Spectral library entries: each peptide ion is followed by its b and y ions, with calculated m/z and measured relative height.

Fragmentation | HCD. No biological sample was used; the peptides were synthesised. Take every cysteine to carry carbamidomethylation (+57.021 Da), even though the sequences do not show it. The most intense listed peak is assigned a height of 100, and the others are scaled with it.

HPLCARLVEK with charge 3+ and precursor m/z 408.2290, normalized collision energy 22
* 147.113 [7] <y1>
* 235.119 [4] <b2>
* 474.266 [4] <b8^2>
* 494.784 [7] <y8^2>
* 538.787 [26] <b9^2>
* 543.310 [100] <y9^2>

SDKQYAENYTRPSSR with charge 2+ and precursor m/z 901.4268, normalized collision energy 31
* 175.119 [5] <y1>
* 331.161 [2] <b3>
* 446.236 [14] <y4>
* 459.220 [6] <b4>
* 490.749 [2] <y8^2>
* 590.789 [2] <y10^2>
* 622.283 [3] <b5>
* 672.321 [2] <y11^2>
* 693.320 [1] <b6>
* 736.350 [4] <y12^2>
* 800.397 [100] <y13^2>
* 822.363 [3] <b7>
* 866.448 [1] <y7>
* 980.491 [4] <y8>
* 1343.634 [1] <y11>
* 1356.618 [4] <b11>

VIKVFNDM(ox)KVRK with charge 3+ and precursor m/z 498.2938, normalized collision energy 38
* 147.113 [49] <y1>
* 213.160 [46] <b2>
* 265.692 [7] <y4^2>
* 303.214 [46] <y2>
* 339.210 [53] <y5^2>
* 341.255 [24] <b3>
* 396.723 [10] <y6^2>
* 402.282 [65] <y3>
* 440.323 [16] <b4>
* 453.745 [29] <y7^2>
* 527.279 [76] <y8^2>
* 530.377 [35] <y4>
* 546.299 [4] <b9^2>
* 576.813 [100] <y9^2>
* 640.861 [79] <y10^2>
* 677.413 [16] <y5>
* 697.403 [9] <y11^2>
* 792.440 [16] <y6>
* 816.461 [3] <b7>
* 906.483 [21] <y7>
* 1053.551 [34] <y8>
* 1152.619 [15] <y9>

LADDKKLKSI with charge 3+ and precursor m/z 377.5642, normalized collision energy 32
* 132.102 [36] <y1>
* 185.128 [25] <b2>
* 219.134 [69] <y2>
* 300.155 [9] <b3>
* 347.229 [37] <y3>
* 358.755 [35] <y6^2>
* 415.182 [5] <b4>
* 416.269 [64] <y7^2>
* 456.779 [4] <b8^2>
* 460.313 [21] <y4>
* 473.782 [48] <y8^2>
* 500.295 [19] <b9^2>
* 509.301 [100] <y9^2>
* 543.277 [3] <b5>
* 588.408 [51] <y5>
* 671.372 [40] <b6>
* 716.503 [14] <y6>
* 831.530 [10] <y7>
* 946.557 [3] <y8>

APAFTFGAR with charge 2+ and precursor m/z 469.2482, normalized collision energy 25
* 169.097 [23] <b2>
* 240.134 [11] <b3>
* 303.178 [4] <y3>
* 387.203 [5] <b4>
* 433.730 [100] <y8^2>
* 450.246 [11] <y4>
* 488.250 [2] <b5>
* 551.294 [26] <y5>
* 698.362 [32] <y6>
* 769.399 [44] <y7>
* 866.452 [4] <y8>

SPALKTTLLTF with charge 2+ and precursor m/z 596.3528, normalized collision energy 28
* 166.086 [37] <y1>
* 185.092 [11] <b2>
* 256.129 [14] <b3>
* 267.134 [100] <y2>
* 369.213 [9] <b4>
* 380.218 [4] <y3>
* 406.747 [5] <b8^2>
* 463.289 [10] <b9^2>
* 497.308 [4] <b5>
* 513.813 [21] <b10^2>
* 552.837 [5] <y10^2>
* 598.356 [3] <b6>
* 699.404 [4] <b7>
* 812.488 [19] <b8>
* 823.492 [5] <y7>
* 925.572 [42] <b9>
* 936.576 [3] <y8>
* 1007.614 [4] <y9>
* 1026.619 [9] <b10>

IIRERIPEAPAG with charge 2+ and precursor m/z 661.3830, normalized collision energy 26
* 244.129 [76] <y3>
* 315.166 [16] <y4>
* 383.277 [12] <b3>
* 504.303 [100] <b8^2>
* 512.319 [12] <b4>
* 539.822 [50] <b9^2>
* 541.262 [29] <y6>
* 548.299 [8] <y10^2>
* 588.348 [6] <b10^2>
* 604.841 [8] <y11^2>
* 623.867 [21] <b11^2>
* 654.346 [13] <y7>
* 668.420 [9] <b5>
* 781.504 [13] <b6>
* 810.447 [17] <y8>
* 939.489 [16] <y9>